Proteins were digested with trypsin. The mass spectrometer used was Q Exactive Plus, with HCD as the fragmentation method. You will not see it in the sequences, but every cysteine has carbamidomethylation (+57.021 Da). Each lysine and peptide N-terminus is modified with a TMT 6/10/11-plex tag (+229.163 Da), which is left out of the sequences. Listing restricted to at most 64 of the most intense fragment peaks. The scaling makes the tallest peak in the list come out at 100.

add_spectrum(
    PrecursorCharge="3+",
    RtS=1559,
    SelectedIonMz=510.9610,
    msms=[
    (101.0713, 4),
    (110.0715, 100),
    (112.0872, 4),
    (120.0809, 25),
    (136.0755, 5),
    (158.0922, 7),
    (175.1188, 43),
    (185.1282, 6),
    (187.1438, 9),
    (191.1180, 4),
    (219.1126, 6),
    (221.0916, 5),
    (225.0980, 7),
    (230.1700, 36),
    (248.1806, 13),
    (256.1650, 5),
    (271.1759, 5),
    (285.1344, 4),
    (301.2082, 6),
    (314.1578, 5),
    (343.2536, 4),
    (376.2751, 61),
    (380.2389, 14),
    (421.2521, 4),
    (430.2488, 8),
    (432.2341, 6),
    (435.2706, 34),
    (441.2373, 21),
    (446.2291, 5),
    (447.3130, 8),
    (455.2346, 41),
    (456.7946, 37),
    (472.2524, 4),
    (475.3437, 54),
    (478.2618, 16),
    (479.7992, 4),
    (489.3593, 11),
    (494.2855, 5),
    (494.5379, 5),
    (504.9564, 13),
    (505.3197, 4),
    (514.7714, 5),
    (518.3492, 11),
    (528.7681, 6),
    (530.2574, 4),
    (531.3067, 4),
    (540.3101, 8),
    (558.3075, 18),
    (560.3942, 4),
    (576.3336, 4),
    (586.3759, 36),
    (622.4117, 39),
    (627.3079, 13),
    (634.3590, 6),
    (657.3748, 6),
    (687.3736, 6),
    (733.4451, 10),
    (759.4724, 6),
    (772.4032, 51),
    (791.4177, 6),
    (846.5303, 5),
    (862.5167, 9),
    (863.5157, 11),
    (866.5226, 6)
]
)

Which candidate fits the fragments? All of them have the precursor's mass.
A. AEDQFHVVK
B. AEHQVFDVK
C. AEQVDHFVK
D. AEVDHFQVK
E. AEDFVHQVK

Option C.

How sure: 99%
Annotation: 376.2751 [y1], 475.3437 [y2], 622.4117 [y3], 759.4724 [y4], 380.2389 [y4^2], 301.2082 [b1], 430.2488 [b2], 558.3075 [b3], 657.3748 [b4], 772.4032 [b5], 455.2346 [b6^2], 528.7681 [b7^2], 446.2291 [b6-18^2], 504.9564 [precursor-18^3], 285.1344 [int. HF], 101.0713 [Imm-Q], 110.0715 [Imm-H], 120.0809 [Imm-F], 230.1700 [cleaved tag]